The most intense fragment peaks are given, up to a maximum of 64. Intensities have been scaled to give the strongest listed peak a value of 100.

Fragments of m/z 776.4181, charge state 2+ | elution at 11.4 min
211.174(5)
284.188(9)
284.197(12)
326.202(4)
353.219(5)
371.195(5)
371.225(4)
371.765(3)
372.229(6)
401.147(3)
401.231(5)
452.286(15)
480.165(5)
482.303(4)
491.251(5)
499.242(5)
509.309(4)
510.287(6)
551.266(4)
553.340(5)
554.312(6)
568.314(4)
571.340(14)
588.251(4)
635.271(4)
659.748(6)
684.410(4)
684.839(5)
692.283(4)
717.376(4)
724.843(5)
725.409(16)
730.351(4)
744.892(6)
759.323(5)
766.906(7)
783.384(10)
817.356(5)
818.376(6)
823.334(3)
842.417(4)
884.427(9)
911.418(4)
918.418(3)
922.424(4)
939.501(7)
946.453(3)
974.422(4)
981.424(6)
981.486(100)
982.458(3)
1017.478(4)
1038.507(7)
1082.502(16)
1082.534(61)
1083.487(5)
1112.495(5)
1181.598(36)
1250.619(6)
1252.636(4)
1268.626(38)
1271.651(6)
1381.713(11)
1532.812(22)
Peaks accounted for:
284.197	b2
353.219	b3-H2O
371.225	b3
452.286	b4-H2O
491.251	y9++
510.287	y4
553.340	b5-H2O
571.340	b5
783.384	y7
884.427	y8
981.486	y9
1082.534	y10
1181.598	y11
1250.619	y12-H2O
1268.626	y12
1381.713	y13
Interpretation: (cam)-LLSVTPTSEGYSIK
Confidence: 80%

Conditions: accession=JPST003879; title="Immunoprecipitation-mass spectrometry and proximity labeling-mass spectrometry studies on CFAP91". Sample species: Mus musculus. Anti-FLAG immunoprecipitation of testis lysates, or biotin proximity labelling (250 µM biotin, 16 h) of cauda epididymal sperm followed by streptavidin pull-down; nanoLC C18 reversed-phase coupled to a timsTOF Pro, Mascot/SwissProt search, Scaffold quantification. Experimental condition: method: nanoLC-MS/MS, timsTOF Pro. Proteins were proteolysed with trypsin.